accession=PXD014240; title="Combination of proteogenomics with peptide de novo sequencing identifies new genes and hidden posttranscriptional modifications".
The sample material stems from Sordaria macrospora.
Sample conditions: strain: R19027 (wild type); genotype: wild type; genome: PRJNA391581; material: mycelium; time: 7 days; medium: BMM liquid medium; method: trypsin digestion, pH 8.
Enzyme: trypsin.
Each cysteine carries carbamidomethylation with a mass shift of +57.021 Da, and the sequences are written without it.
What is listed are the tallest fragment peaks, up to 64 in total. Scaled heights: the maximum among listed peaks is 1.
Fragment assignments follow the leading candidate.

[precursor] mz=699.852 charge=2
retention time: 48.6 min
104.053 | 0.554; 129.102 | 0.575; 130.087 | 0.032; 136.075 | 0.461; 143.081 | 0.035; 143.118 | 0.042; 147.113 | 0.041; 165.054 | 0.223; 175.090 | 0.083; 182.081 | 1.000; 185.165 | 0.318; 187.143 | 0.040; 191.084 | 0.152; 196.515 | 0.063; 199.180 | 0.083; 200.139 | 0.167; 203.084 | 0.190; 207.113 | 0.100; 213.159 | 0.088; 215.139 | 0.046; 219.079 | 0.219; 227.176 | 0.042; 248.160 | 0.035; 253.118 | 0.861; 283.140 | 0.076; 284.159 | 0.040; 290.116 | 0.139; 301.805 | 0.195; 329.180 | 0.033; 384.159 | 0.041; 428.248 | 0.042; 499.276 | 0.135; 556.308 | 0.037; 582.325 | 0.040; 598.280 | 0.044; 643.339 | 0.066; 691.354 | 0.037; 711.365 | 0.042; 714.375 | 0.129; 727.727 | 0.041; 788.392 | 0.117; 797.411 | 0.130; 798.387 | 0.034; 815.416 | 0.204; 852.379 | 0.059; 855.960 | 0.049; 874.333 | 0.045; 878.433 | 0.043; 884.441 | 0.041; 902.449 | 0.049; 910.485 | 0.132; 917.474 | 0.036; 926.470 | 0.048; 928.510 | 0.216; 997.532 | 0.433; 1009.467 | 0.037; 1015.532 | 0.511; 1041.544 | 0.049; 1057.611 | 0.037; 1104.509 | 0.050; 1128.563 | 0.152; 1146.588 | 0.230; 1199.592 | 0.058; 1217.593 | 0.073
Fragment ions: {"182.081": "y1", "253.118": "y2", "384.159": "y3", "200.139": "b2", "329.180": "b3", "556.308": "b6", "643.339": "b7", "714.375": "b8", "815.416": "b9", "928.510": "b10", "1015.532": "b11", "1146.588": "b12", "797.411": "b9-H2O", "798.387": "b9-NH3", "910.485": "b10-H2O", "997.532": "b11-H2O", "1128.563": "b12-H2O", "1199.592": "b13-H2O", "175.090": "internal MA-CO", "187.143": "internal TL-CO", "191.084": "internal SM-CO", "203.084": "internal MA", "215.139": "internal TL", "219.079": "internal SM", "290.116": "internal SMA", "428.248": "internal KEGL", "104.053": "Imm-M", "136.075": "Imm-Y"}
Possible peptides: {"AKEGLGSATLSMAY": "confident, 99%"}
Modified residues: none
Monoisotopic mass: 1397.6861 Da
Intensity explained: 68%
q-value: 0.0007
Protein match: Malate dehydrogenase (SMACR_07106, A0A8S8ZPP0)
Protein positions: 219-232
Organism: Sordaria macrospora
Termini: one end was not made by the enzyme